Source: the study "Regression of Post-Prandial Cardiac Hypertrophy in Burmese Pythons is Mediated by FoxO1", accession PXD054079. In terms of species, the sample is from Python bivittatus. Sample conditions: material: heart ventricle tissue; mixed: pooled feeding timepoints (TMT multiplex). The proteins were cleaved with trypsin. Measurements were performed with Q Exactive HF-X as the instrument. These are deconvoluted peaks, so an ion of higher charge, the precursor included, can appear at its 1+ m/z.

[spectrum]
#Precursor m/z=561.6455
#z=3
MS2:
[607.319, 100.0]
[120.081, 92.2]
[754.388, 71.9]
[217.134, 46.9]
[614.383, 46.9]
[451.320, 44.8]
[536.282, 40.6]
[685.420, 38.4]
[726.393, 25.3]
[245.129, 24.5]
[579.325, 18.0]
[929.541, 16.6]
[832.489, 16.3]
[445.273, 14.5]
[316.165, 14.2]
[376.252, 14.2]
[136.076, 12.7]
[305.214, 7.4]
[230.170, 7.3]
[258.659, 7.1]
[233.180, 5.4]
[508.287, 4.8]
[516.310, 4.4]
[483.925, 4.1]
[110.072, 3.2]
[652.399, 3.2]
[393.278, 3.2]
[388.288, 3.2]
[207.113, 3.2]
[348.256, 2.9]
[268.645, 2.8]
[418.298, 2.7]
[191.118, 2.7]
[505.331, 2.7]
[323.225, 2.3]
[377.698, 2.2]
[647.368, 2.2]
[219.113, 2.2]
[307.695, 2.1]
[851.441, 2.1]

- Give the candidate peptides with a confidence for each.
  {"[TMTpro]-AC[Carbamidomethyl]AFPFAYK[TMTpro]": "high, 99%"}

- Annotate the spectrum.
  120.08 imm F, 136.08 imm Y, 191.12 AF-CO internal, 217.13 FP-CO internal, 219.11 AF internal, 245.13 FP internal, 305.21 tag ion, 307.70 y2++, 316.17 AFP internal, 348.26 a1, 376.25 b1, 451.32 y1, 508.29 a2, 536.28 b2, 579.33 a3, 607.32 b3, 614.38 y2, 685.42 y3, 726.39 a4, 754.39 b4, 832.49 y4, 851.44 b5, 929.54 y5

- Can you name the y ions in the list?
  y1, y2, y3, y4 and y5.

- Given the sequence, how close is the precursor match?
  Calculation gives m/z 561.6455, hence an error of 0.0 ppm.